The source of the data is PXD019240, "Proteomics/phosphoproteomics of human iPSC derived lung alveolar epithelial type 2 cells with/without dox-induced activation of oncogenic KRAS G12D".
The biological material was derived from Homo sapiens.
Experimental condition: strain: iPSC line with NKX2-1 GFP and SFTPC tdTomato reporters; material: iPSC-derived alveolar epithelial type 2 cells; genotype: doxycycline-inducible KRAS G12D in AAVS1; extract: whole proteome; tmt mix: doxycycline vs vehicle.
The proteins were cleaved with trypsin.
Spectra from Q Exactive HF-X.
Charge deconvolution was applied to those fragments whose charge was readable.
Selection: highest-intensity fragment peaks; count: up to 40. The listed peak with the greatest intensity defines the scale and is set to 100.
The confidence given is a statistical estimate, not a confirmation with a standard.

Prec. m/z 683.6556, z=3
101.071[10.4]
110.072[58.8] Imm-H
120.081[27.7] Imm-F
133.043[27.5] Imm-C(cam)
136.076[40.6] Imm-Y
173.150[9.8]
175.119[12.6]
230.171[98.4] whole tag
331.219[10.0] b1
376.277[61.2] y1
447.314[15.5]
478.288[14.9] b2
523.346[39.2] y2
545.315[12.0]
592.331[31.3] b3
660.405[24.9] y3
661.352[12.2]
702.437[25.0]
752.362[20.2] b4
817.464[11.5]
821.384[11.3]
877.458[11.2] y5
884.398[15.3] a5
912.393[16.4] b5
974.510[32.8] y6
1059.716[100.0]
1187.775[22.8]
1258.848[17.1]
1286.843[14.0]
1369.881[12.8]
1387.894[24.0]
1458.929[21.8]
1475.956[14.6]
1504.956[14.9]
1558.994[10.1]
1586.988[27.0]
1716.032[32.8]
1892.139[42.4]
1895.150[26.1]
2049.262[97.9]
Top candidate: (+229.16)-TFNC(+57.02)C(+57.02)YPGC(+57.02)HFK(+229.16), probability 99%
Precursor error: -1.1 ppm
Backbone bonds with an ion: 10 of 11
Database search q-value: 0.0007
Precursor neutral mass: 2047.945 Da
Stretches of unproven order: G8-C9